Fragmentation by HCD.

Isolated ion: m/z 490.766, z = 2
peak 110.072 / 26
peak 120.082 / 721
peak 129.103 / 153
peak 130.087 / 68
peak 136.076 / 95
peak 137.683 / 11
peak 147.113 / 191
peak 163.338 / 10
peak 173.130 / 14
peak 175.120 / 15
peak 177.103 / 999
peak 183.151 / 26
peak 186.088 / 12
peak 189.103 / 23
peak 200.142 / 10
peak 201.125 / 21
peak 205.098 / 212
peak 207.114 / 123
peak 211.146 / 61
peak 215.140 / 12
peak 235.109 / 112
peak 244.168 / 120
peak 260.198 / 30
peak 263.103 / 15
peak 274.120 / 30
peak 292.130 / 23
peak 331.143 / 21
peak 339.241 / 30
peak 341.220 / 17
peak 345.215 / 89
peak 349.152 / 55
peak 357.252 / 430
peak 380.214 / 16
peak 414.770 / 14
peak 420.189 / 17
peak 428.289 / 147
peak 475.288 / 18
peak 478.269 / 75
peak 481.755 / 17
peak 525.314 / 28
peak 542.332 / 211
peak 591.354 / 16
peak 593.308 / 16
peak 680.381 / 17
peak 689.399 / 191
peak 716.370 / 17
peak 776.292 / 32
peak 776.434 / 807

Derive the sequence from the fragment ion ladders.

Precursor at m/z 490.766 and 2+, hence neutral mass 979.517 Da.

y-ion ladder, read starting at the C-terminus, from H2O plus a proton (19.018):
y1 147.113: +128.095 = K
y2 260.198: +113.085 = L/I
y3 357.252: +97.054 = P
y4 428.289: +71.037 = A
y5 542.332: +114.043 = N
y6 689.399: +147.067 = F
y7 776.434: +87.035 = S
Difference between MH+ and the last y ion: 204.09 = a gap that may be F + G (this step gives no order)

For the b series, read from the N-terminus and start from a proton (1.007):
b2 205.098: +204.091 = a gap that may be F + G (this step gives no order)
b3 292.130: +87.032 = S

These singly charged ions give only part of the sequence: {204.091}SFNAPLK. Mass does not tell L from I, so L stands for either.

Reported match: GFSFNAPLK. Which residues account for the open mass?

204.091 = GF (calculated 204.090)
Whole peptide: calculated 979.513 Da, measured 979.517.

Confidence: 0.99
Peak identities: imm. F at 120.082 | y1-H2O+ at 129.103 | y1-NH3+ at 130.087 | y1+ at 147.113 | a2+ at 177.103 | int(PL-CO) at 183.151 | int(NA) at 186.088 | b2+ at 205.098 | int(FS-CO) at 207.114 | int(PL) at 211.146 | int(FS) at 235.109 | y2+ at 260.198 | b3-H2O+ at 274.120 | b3+ at 292.130 | int(SFN-H2O) at 331.143 | y3-H2O+ at 339.241 | int(SFN) at 349.152 | y3+ at 357.252 | int(SFNA) at 420.189 | y4+ at 428.289 | y5+ at 542.332 | y6+ at 689.399 | y7+ at 776.434